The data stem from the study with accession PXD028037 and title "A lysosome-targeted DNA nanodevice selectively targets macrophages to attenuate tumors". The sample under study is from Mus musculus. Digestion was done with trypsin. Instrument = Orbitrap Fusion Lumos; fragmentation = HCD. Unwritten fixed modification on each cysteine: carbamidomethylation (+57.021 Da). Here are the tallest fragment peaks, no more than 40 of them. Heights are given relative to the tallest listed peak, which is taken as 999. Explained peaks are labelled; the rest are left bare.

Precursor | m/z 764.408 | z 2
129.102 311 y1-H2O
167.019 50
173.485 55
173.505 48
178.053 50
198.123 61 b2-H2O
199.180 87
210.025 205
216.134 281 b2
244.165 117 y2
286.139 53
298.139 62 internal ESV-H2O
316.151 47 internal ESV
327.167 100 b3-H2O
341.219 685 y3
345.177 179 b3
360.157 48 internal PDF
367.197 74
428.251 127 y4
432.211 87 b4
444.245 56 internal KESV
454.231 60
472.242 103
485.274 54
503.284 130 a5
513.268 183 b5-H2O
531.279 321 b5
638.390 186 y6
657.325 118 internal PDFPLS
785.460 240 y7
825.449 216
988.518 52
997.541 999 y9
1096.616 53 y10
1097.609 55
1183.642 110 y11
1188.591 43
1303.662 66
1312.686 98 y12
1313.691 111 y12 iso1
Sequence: SKESVPDFPLSPPK
Est. probability: 99%
Could also be: none found
Theoretical neutral mass: 1526.7981 Da
Bonds covered: 9 of 13
From protein: Stathmin (Stmn1, P54227)
Species: Mus musculus
Precursor neutral mass: 1526.801 Da
Order taken from the database: S1-K2, P6-D7, P9-L10, P13-K14